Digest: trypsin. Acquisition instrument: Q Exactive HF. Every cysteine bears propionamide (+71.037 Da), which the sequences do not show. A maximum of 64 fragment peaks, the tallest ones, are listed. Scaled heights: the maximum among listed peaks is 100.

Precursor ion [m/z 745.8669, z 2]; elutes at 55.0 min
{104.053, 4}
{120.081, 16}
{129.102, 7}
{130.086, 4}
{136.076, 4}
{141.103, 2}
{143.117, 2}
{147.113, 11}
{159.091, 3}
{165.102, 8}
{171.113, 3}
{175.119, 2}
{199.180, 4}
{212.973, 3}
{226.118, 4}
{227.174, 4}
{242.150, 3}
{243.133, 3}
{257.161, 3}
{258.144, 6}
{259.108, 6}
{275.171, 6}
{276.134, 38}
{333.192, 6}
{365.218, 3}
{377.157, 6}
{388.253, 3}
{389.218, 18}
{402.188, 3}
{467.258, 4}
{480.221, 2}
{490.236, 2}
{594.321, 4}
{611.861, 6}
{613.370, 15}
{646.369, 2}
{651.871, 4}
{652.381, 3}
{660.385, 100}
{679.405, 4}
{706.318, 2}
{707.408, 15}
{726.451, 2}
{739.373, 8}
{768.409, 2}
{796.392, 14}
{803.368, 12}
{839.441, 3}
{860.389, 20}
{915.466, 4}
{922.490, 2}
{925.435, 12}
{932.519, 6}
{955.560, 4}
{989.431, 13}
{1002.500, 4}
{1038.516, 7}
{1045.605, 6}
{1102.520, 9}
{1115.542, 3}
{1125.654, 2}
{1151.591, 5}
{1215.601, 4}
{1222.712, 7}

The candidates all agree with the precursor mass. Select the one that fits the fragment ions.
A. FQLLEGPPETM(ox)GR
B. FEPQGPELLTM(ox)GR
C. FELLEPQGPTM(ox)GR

FQLLEGPPETM(ox)GR, candidate A. In terms of matched b and y ions, the counts are 11 for A, 2 for B and 2 for C.

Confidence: 99%
Peaks accounted for: 104.053 = imm M, 120.081 = imm F, 175.119 = y1, 259.108 = b2-NH3, 276.134 = b2, 389.218 = b3, 402.188 = y7 2+, 480.221 = y4, 706.318 = y6, 739.373 = y7-CH4SO, 796.392 = y8-CH4SO, 803.368 = y7, 860.389 = y8, 925.435 = y9-CH4SO, 989.431 = y9, 1038.516 = y10-CH4SO, 1102.520 = y10, 1215.601 = y11